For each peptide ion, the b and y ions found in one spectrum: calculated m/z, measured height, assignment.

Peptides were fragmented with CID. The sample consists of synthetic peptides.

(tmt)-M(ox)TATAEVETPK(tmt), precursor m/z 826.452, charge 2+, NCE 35
(473.328 100%) [y2]
(574.376 41%) [y3]
(802.487 30%) [y5]
(1179.576 28%) [b9]
(1078.529 27%) [b8]
(703.419 26%) [y4]
(376.276 21%) [y1]
(850.418 19%) [b6]
(931.530 18%) [y6]
(1002.567 18%) [y7]
(1103.615 17%) [y8]
(949.486 15%) [b7]
(721.375 12%) [b5]
(1275.699 12%) [y10]
(1276.629 12%) [b10]
(377.206 11%) [b1]
(1174.652 11%) [y9]
(549.290 10%) [b3]
(650.338 8%) [b4]
(478.253 5%) [b2]
(587.829 4%) [y9 2+]

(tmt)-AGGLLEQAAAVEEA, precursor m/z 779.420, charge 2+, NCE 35
(1210.699 100%) [b11]
(1111.631 61%) [b10]
(1040.594 59%) [b9]
(969.557 29%) [b8]
(898.520 20%) [b7]
(348.140 18%) [y3]
(358.229 14%) [b2]
(447.209 14%) [y4]
(1339.742 12%) [b12]
(641.418 10%) [b5]
(660.320 10%) [y7]
(589.283 8%) [y6]
(518.246 6%) [y5]
(528.334 6%) [b4]
(1030.505 6%) [y10]
(301.207 4%) [b1]
(788.378 4%) [y8]
(917.421 4%) [y9]
(415.250 2%) [b3]

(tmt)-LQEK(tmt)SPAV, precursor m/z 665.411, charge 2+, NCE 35
(606.871 100%) [b7 2+]
(522.826 75%) [b5 2+]
(987.567 46%) [y7]
(479.310 33%) [b4 2+]
(730.466 24%) [y5]
(343.254 23%) [b1]
(600.355 23%) [b3]
(859.509 13%) [y6]
(471.313 12%) [b2]
(571.353 8%) [b6 2+]
(1044.645 8%) [b5]
(957.613 5%) [b4]
(286.176 3%) [y3]
(494.287 3%) [y7 2+]
(373.208 1%) [y4]

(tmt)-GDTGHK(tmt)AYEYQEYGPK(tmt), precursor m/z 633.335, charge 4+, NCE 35
(686.670 100%) [b14 3+]
(667.663 76%) [b13 3+]
(613.309 74%) [b12 3+]
(473.328 35%) [y2]
(530.350 30%) [y3]
(570.295 27%) [b11 3+]
(919.460 16%) [b12 2+]
(611.998 14%) [y11 3+]
(693.413 11%) [y4]
(1029.502 11%) [b14 2+]
(376.276 9%) [y1]
(237.168 7%) [y2 2+]
(527.806 7%) [b6 2+]
(790.909 7%) [b10 2+]
(709.377 6%) [b9 2+]
(854.938 6%) [b11 2+]
(347.210 5%) [y4 2+]
(822.456 5%) [y5]
(1000.991 5%) [b13 2+]
(710.374 4%) [y14 3+]
(719.021 4%) [b15 3+]
(265.679 3%) [y3 2+]
(402.219 2%) [b2]
(430.240 2%) [b8 3+]
(475.761 2%) [y6 2+]
(621.814 2%) [y8 2+]
(644.856 2%) [b8 2+]
(411.732 1%) [y5 2+]
(557.293 1%) [y7 2+]
(560.288 1%) [b4]

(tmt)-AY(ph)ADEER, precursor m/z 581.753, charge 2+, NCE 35
(730.301 100%) [b4]
(433.204 62%) [y3]
(859.344 62%) [b5]
(304.162 50%) [y2]
(988.386 27%) [b6]
(175.119 9%) [y1]
(548.231 9%) [y4]
(862.298 8%) [y6]
(544.237 7%) [b2]
(301.207 4%) [b1]
(615.274 4%) [b3]
(431.653 2%) [y6 2+]
(619.268 2%) [y5]

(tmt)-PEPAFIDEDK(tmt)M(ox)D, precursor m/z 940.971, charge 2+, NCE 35
(1243.604 100%) [b9]
(999.535 78%) [b7]
(874.453 67%) [b11 2+]
(456.266 56%) [b2]
(882.408 56%) [y5]
(1425.677 44%) [y10]
(638.338 33%) [y3]
(800.935 33%) [b10 2+]
(884.508 33%) [b6]
(1128.578 22%) [b8]
(624.355 11%) [b4]
(771.424 11%) [b5]

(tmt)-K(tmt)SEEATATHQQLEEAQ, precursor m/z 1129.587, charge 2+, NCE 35
(1056.552 100%) [b15 2+]
(1021.034 99%) [b14 2+]
(956.512 58%) [b13 2+]
(891.991 37%) [b12 2+]
(835.449 30%) [b11 2+]
(836.376 17%) [y15 2+]
(1413.774 17%) [b9]
(932.545 16%) [b4]
(771.420 15%) [b10 2+]
(1003.582 13%) [b5]
(1175.667 13%) [b7]
(1276.715 13%) [b8]
(1104.630 11%) [b6]
(803.503 9%) [b3]
(982.459 8%) [y8]
(1083.506 8%) [y9]
(1541.832 8%) [b10]
(707.391 7%) [b9 2+]
(587.428 6%) [b1]
(1326.628 5%) [y12]
(674.460 4%) [b2]
(845.400 3%) [y7]
(1455.671 3%) [y13]
(1669.891 3%) [b11]
(663.818 2%) [y12 2+]
(1154.544 2%) [y10]
(1255.591 1%) [y11]
(1671.746 1%) [y15]
(1782.975 1%) [b12]

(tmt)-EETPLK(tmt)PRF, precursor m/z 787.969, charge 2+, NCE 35
(705.429 100%) [b8 2+]
(986.635 91%) [y6]
(1087.682 75%) [y7]
(488.255 68%) [b2]
(589.303 46%) [b3]
(1216.725 34%) [y8]
(359.213 33%) [b1]
(1156.698 33%) [b6]
(608.866 32%) [y8 2+]
(578.853 28%) [b6 2+]
(544.345 27%) [y7 2+]
(419.240 25%) [y3]
(493.821 11%) [y6 2+]
(776.498 11%) [y4]
(799.440 9%) [b5]
(627.379 4%) [b7 2+]
(686.356 4%) [b4]
(889.582 4%) [y5]
(1253.751 3%) [b7]
(445.295 2%) [y5 2+]

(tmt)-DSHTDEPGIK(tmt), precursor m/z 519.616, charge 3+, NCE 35
(643.434 100%) [y4]
(457.706 97%) [b6 2+]
(322.221 61%) [y4 2+]
(376.276 56%) [y1]
(393.185 51%) [b5 2+]
(546.381 34%) [y3]
(914.405 31%) [b6]
(506.233 24%) [b7 2+]
(534.743 24%) [b8 2+]
(444.255 23%) [y6 2+]
(489.360 22%) [y2]
(591.285 19%) [b9 2+]
(569.288 15%) [b3]
(335.672 14%) [b4 2+]
(345.197 11%) [b1]
(386.742 10%) [y5 2+]
(772.477 10%) [y5]
(785.363 10%) [b5]
(606.825 7%) [y9 2+]
(494.779 6%) [y7 2+]
(887.504 6%) [y6]
(285.148 5%) [b3 2+]
(670.336 5%) [b4]
(432.229 2%) [b2]
(245.184 1%) [y2 2+]
(273.694 1%) [y3 2+]
(563.309 1%) [y8 2+]

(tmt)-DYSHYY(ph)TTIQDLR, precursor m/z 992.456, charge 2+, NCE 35
(1696.709 100%) [b11]
(1252.561 41%) [y9]
(288.203 38%) [y2]
(732.351 36%) [b4]
(1639.715 35%) [y12]
(345.197 33%) [b1]
(895.415 27%) [b5]
(1389.620 27%) [y10]
(1476.652 26%) [y11]
(508.260 25%) [b2]
(846.468 24%) [y7]
(848.858 23%) [b11 2+]
(1089.498 23%) [y8]
(595.292 22%) [b3]
(820.361 21%) [y12 2+]
(531.289 17%) [y4]
(745.420 16%) [y6]
(905.400 16%) [b12 2+]
(1138.444 16%) [b6]
(1581.682 15%) [b10]
(644.373 10%) [y5]
(695.314 10%) [y10 2+]
(1453.624 10%) [b9]
(1809.793 10%) [b12]
(1239.492 6%) [b7]
(403.230 5%) [y3]
(670.773 5%) [b8 2+]
(727.316 4%) [b9 2+]
(791.345 4%) [b10 2+]
(1340.540 3%) [b8]
(620.250 2%) [b7 2+]
(626.784 2%) [y9 2+]
(738.830 1%) [y11 2+]

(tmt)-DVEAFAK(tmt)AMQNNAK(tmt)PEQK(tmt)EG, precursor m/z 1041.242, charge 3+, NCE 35
(916.494 100%) [y6]
(1103.616 85%) [b14 2+]
(711.397 39%) [b9 2+]
(345.197 26%) [b1]
(1216.664 26%) [b16 2+]
(850.970 24%) [y11 2+]
(889.469 24%) [b12 2+]
(690.398 20%) [y4]
(832.448 19%) [b11 2+]
(1389.265 19%) [y19 2+]
(1166.156 15%) [y15 2+]
(1339.731 15%) [y18 2+]
(573.308 13%) [b3]
(791.414 13%) [b5]
(862.451 13%) [b6]
(924.988 13%) [b13 2+]
(1239.691 13%) [y16 2+]
(645.877 11%) [b8 2+]
(672.898 11%) [y8 2+]
(775.426 11%) [b10 2+]
(786.941 11%) [y10 2+]
(1130.638 11%) [y14 2+]
(1219.709 11%) [b7]
(1273.752 11%) [y7]
(1280.693 11%) [b17 2+]
(1290.746 11%) [b8]
(1344.789 11%) [y8]
(637.379 9%) [y7 2+]
(819.441 9%) [y5]
(1275.209 9%) [y17 2+]
(444.266 7%) [b2]
(610.358 7%) [b7 2+]
(644.345 7%) [b4]
(729.919 7%) [y9 2+]
(952.009 7%) [y13 2+]
(458.750 6%) [y6 2+]
(562.340 6%) [y3]
(1152.143 6%) [b15 2+]
(1459.322 6%) [b18 2+]
(1549.845 6%) [b10]
(345.703 4%) [y4 2+]
(1663.888 4%) [b11]
(1848.968 4%) [b13]
(1421.786 2%) [b9]
(1458.832 2%) [y9]
(1572.875 2%) [y10]
(1903.011 2%) [y13]

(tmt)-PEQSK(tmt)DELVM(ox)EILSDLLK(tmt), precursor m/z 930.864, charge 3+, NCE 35
(880.961 100%) [b11 2+]
(994.045 71%) [b13 2+]
(742.922 62%) [b9 2+]
(804.503 62%) [y5]
(572.324 57%) [b6 2+]
(1095.074 57%) [b15 2+]
(1208.158 48%) [b17 2+]
(376.276 43%) [y1]
(602.444 43%) [y3]
(917.587 43%) [y6]
(636.845 38%) [b7 2+]
(717.471 38%) [y4]
(489.360 29%) [y2]
(937.503 29%) [b12 2+]
(1151.616 29%) [b16 2+]
(693.387 24%) [b8 2+]
(816.439 24%) [b10 2+]
(1030.671 24%) [y7]
(1028.614 19%) [b5]
(1037.561 19%) [b14 2+]
(1159.714 19%) [y8]
(1306.749 14%) [y9]
(1484.836 14%) [b9]
(1518.901 14%) [y11]
(456.266 10%) [b2]
(881.989 10%) [y13 2+]
(1647.944 10%) [y12]
(671.356 5%) [b4]
(759.954 5%) [y11 2+]
(824.476 5%) [y12 2+]
(1143.641 5%) [b6]
(1168.163 5%) [y16 2+]
(1385.768 5%) [b8]
(1405.817 5%) [y10]
(1631.871 5%) [b10]

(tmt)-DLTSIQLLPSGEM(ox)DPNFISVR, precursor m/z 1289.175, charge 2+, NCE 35
(832.468 100%) [y7]
(1113.672 86%) [b8]
(1464.679 74%) [y13]
(1000.588 45%) [b7]
(1745.883 39%) [b14]
(887.504 24%) [b6]
(1577.763 15%) [y14]
(759.445 13%) [b5]
(646.361 7%) [b4]
(1690.847 7%) [y15]
(559.329 5%) [b3]
(1818.906 5%) [y16]
(1094.530 3%) [y9]
(1483.821 3%) [b12]
(458.281 2%) [b2]
(947.495 2%) [y8]
(1367.626 2%) [y12]
(474.303 1%) [y4]
(621.372 1%) [y5]
(1210.724 1%) [b9]

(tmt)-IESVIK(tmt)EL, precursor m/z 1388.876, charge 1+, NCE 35
(1257.782 100%) [b7]
(1128.739 75%) [b6]
(771.481 25%) [b5]
(917.587 21%) [y6]
(658.397 19%) [b4]
(1046.630 18%) [y7]
(618.402 15%) [y3]
(731.486 14%) [y4]
(559.329 9%) [b3]
(472.297 6%) [b2]
(830.555 5%) [y5]